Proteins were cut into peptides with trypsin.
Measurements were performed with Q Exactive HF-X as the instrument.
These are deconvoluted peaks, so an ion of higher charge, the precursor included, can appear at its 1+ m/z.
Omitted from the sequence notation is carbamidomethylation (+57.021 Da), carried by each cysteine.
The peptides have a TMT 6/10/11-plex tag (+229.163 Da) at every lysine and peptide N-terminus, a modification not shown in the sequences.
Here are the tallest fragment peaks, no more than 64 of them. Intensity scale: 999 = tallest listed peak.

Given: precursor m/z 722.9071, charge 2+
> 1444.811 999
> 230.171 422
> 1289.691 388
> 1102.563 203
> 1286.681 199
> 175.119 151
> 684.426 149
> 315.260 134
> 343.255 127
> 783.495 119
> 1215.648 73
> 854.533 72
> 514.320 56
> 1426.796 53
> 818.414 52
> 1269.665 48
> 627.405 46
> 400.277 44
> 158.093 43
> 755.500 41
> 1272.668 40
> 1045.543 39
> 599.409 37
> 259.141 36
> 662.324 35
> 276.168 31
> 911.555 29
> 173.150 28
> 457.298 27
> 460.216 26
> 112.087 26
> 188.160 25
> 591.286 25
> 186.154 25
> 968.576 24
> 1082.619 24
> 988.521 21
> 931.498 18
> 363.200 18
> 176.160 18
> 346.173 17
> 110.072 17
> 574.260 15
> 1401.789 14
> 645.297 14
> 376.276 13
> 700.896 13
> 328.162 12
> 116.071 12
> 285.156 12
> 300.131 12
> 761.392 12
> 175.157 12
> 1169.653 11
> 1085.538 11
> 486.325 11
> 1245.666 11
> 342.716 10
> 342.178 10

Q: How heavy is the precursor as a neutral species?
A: 1443.800 Da; that is (m/z − 1.00728) times 2.

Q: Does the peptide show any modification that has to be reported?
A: Nope.

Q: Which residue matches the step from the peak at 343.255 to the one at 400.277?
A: The spacing of 57.022 matches glycine (G), whose residue mass is 57.021.

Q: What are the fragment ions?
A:
1444.811	prec
230.171	tag ion
1102.563	y13
175.119	y1
684.426	b6
315.260	a1
343.255	b1
783.495	b7
854.533	b8
514.320	b4
818.414	y9
627.405	b5
400.277	b2
158.093	y1-NH3
755.500	a7
1045.543	y12
599.409	a5
259.141	y2-NH3
662.324	y7
276.168	y2
911.555	b9
457.298	b3
460.216	y4-NH3
112.087	imm R-NH3
591.286	y6
968.576	b10
1082.619	b11
988.521	y11
931.498	y10
363.200	y3
346.173	y3-NH3
574.260	y6-NH3
645.297	y7-NH3
285.156	int GGGL
300.131	int AGGN
761.392	y8
1169.653	b12
1085.538	y13-NH3
486.325	a4

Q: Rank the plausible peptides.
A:
1. LGGGLGVAGGNSTR (confident)

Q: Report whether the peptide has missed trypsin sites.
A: None.